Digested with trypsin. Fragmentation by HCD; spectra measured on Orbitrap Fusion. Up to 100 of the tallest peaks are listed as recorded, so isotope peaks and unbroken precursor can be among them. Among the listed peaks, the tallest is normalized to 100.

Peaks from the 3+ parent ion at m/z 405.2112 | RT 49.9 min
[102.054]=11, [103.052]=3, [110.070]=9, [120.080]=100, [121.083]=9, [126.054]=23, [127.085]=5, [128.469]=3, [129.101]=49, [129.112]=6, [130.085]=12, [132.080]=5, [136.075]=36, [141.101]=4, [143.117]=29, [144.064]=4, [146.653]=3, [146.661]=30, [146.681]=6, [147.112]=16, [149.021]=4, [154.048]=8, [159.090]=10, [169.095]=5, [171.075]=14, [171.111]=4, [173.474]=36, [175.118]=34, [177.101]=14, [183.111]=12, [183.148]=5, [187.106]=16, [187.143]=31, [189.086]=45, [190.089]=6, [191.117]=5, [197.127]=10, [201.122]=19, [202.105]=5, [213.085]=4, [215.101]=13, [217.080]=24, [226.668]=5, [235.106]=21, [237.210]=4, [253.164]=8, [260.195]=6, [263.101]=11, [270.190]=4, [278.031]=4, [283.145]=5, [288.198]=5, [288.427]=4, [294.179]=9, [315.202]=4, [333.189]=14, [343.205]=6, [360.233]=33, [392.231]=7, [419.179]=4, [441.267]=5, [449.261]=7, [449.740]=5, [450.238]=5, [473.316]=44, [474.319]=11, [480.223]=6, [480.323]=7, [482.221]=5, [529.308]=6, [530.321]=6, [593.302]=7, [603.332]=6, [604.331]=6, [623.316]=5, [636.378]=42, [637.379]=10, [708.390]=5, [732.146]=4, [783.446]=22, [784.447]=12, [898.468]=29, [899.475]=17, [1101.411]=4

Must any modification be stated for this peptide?
No modifications to list.

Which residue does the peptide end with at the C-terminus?
Arginine (R).

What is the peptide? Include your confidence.
SEVDFYLGKR (high, 99%)

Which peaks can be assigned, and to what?
120.080 = F immonium | 189.086 = a2 | 473.316 = y4 | 636.378 = y5 | 136.075 = Y immonium | 175.118 = y1 | 360.233 = y3 | 143.117 = int. LG-CO | 898.468 = y7 | 217.080 = b2 | 783.446 = y6 | 235.106 = int. DF-CO | 899.475 = y7 isotope | 187.106 = int. VD-CO | 215.101 = int. VD | 784.447 = y6 isotope | 474.319 = y4 isotope | 102.054 = E immonium | 263.101 = int. DF | 637.379 = y5 isotope | 121.083 = F immonium isotope | 190.089 = a2 isotope | 343.205 = y3-NH3 | 129.112 = R immonium | 450.238 = y7++ isotope | 449.740 = y7++ | 171.111 = int. LG

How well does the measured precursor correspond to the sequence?
From the calculated m/z, 405.2119, an error of -1.7 ppm follows.

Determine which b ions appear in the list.
b2.

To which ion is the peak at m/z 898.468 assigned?
The m/z 898.468 peak is y7, meaning the last 7 residues (DFYLGKR), charge 1+.

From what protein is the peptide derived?
ATP-binding cassette sub-family C member 5 (ROHU_017918, A0A498ND13), residues 434 to 443; the same sequence is also encoded elsewhere (other genes: 2).